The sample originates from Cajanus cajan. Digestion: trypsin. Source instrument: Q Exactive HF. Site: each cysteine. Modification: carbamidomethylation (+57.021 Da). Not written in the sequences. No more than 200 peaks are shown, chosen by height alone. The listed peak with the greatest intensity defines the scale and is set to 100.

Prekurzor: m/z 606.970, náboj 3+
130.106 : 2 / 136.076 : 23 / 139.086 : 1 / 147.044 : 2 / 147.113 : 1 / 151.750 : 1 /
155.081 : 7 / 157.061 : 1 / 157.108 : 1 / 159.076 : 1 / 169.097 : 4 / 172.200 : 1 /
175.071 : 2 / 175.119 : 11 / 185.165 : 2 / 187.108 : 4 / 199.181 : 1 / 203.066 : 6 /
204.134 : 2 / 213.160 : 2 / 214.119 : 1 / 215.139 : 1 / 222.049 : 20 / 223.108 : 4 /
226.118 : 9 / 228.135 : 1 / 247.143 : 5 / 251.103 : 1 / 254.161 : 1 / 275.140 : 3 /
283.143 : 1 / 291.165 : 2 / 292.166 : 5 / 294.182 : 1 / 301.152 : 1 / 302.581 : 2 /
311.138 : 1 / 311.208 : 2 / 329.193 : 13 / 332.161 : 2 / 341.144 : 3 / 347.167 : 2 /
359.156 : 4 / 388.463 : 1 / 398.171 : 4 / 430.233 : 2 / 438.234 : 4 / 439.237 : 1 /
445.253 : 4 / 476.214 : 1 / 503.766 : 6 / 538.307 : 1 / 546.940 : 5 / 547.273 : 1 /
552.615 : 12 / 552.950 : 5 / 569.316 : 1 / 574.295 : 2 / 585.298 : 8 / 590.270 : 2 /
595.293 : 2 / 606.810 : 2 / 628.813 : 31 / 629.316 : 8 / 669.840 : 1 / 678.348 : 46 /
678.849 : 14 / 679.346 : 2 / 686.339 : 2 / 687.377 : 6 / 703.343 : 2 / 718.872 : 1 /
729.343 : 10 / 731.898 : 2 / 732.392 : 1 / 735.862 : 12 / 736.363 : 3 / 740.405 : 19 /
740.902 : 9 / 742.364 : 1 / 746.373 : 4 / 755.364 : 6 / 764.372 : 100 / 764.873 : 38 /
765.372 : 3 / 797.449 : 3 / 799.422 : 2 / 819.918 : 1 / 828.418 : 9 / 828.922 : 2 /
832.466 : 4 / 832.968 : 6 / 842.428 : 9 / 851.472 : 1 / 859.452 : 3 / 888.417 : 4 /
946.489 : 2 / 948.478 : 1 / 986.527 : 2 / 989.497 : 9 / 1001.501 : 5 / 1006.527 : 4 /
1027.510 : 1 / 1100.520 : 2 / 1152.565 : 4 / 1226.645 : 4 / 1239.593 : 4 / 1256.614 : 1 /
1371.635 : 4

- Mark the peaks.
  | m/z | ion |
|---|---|
| 175.12 | y1 +R |
| 329.19 | y3 +PG |
| 746.37 | y6 +CTR |
| 859.45 | y7 +I |
| 430.23 | y7^2+ |
| 1006.53 | y8 +F |
| 503.77 | y8^2+ |
| 585.30 | y9^2+ +Y |
| 1256.61 | y10 +S |
| 628.81 | y10^2+ |
| 678.35 | y11^2+ +V |
| 735.86 | y12^2+ +D |
| 764.37 | y13^2+ +G |
| 828.42 | y14^2+ +K |
| 552.62 | y14^3+ |
| 292.17 | b2 +YK |
| 157.11 | y1-H2O |
| 569.32 | y5-NH3 |
| 729.34 | y6-NH3 |
| 842.43 | y7-NH3 |
| 989.50 | y8-NH3 |
| 1152.57 | y9-NH3 |
| 1239.59 | y10-NH3 |
| 669.84 | y11-NH3^2+ |
| 755.36 | y13-H2O^2+ |
| 275.14 | b2-NH3 |
| 332.16 | b3-NH3 |
| 169.10 | int(VS-H2O) |
| 187.11 | int(VS) |
| 223.11 | int(SY-CO) |
| 251.10 | int(SY) |
| 254.16 | int(RP) |
| 283.14 | int(YF-CO) |
| 301.15 | int(KGD) |
| 311.14 | int(YF) |
| 359.16 | int(GDVS) |
| 398.17 | int(SYF) |
| 136.08 | imm. Y |
| 552.95 | y14^3+ M+1 |
| 629.32 | y10^2+ M+1 |
| 678.85 | y11^2+ M+1 |
| 679.35 | y11^2+ M+2 |
| 736.36 | y12^2+ M+1 |
| 764.87 | y13^2+ M+1 |
| 765.37 | y13^2+ M+2 |
| 828.92 | y14^2+ M+1 |

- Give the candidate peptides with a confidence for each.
  YKGDVSYFICTRPGR
Reliability: firm
Apparently also in the isolation window: GPALPRPNQTVLEAQAR (3+), giving b2 155.08, b3 226.12, y4 445.25, y5 574.30, y6 687.38, y11 1226.65